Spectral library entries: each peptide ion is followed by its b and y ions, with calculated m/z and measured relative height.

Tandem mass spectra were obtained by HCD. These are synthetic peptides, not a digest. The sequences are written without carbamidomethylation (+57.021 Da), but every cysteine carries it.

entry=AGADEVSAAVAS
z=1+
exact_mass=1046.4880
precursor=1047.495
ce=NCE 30
- 315.130 (5098) b4,
- 444.173 (5801) b5,
- 543.241 (5400) b6,
- 701.310 (8599) b8,
- 772.347 (10000) b9,
- 871.416 (2800) b10
//

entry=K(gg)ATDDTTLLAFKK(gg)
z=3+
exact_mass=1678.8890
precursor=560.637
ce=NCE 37
- 261.156 (6401) y1,
- 314.182 (2400) b2,
- 389.251 (9502) y2,
- 415.230 (1300) b3,
- 530.257 (1200) b4,
- 536.319 (7900) y3,
- 607.356 (10000) y4,
- 645.284 (3000) b5,
- 720.440 (6499) y5,
- 746.332 (2500) b6,
- 833.524 (1200) y6,
- 847.379 (6099) b7,
- 934.572 (400) y7,
- 960.463 (2200) b8
//

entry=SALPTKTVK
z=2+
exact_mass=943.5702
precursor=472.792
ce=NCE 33
- 147.113 (900) y1,
- 159.076 (2900) b2,
- 246.181 (200) y2,
- 272.160 (600) b3,
- 337.216 (3701) y6(2+),
- 347.229 (900) y3,
- 393.758 (1200) y7(2+),
- 475.324 (700) y4,
- 576.372 (1100) y5,
- 673.424 (10000) y6,
- 699.404 (200) b7,
- 786.508 (1000) y7
//

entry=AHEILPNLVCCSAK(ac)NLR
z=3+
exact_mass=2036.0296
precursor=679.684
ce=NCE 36
- 175.119 (2000) y1,
- 209.103 (1801) b2,
- 288.203 (700) y2,
- 331.187 (300) b6(2+),
- 338.146 (3201) b3,
- 388.208 (400) b7(2+),
- 402.246 (1200) y3,
- 444.751 (400) b8(2+),
- 445.729 (200) y7(2+),
- 451.230 (4600) b4,
- 564.314 (7500) b5,
- 572.352 (1400) y4,
- 643.389 (1801) y5,
- 730.421 (3799) y6,
- 775.410 (5000) b7,
- 888.494 (2400) b8,
- 890.451 (3899) y7,
- 987.562 (300) b9,
- 1050.482 (10000) y8,
- 1149.550 (1600) y9
//

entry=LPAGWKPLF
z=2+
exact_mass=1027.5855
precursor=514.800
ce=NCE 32
- 166.086 (1700) y1,
- 211.144 (2300) b2,
- 279.170 (300) y2,
- 282.181 (300) b3,
- 327.192 (100) b6(2+),
- 339.203 (200) b4,
- 375.719 (2000) b7(2+),
- 376.223 (2700) y3,
- 432.261 (200) b8(2+),
- 458.258 (10000) y8(2+),
- 504.318 (1200) y4,
- 525.282 (200) b5,
- 653.377 (1100) b6,
- 690.397 (400) y5,
- 747.419 (2700) y6,
- 750.430 (900) b7,
- 818.456 (3799) y7,
- 863.514 (300) b8,
- 915.509 (1200) y8
//

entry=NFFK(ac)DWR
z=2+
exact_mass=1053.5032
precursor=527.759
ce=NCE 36
- 175.119 (1200) y1,
- 262.119 (900) b2,
- 323.669 (200) y4(2+),
- 361.198 (10000) y2,
- 397.203 (400) y5(2+),
- 409.187 (500) b3,
- 476.225 (1801) y3,
- 646.331 (3701) y4,
- 793.399 (6602) y5,
- 940.468 (300) y6
//